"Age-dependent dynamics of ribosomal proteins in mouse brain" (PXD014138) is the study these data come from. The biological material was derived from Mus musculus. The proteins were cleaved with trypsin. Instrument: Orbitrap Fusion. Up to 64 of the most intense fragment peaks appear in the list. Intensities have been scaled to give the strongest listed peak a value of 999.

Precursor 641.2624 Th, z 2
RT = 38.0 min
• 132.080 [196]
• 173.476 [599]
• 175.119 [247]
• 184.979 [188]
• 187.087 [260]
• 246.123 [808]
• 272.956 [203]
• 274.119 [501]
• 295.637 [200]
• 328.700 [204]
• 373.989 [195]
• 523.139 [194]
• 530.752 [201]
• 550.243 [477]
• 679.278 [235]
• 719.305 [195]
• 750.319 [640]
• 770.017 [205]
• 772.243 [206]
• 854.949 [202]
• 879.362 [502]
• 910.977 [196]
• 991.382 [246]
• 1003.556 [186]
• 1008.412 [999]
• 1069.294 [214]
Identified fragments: y1 at 175.119, y4 at 550.243, y5 at 679.278, y6 at 750.319, y7 at 879.362, y8 at 1008.412, b2 at 274.119, y8-17 at 991.382, a2 at 246.123
Sequence: SWEEAESQC[Carbamidomethyl]R
Reliability: 99%
Other candidates: none in contention
Mods: carbamidomethylation on C9; Elemental formula: C51H76N16O21S; Calculated mass: 1280.5092 Da; Mass error: +0.8 ppm; Matched intensity: 55%; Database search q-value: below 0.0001; Protein's organism: Mus musculus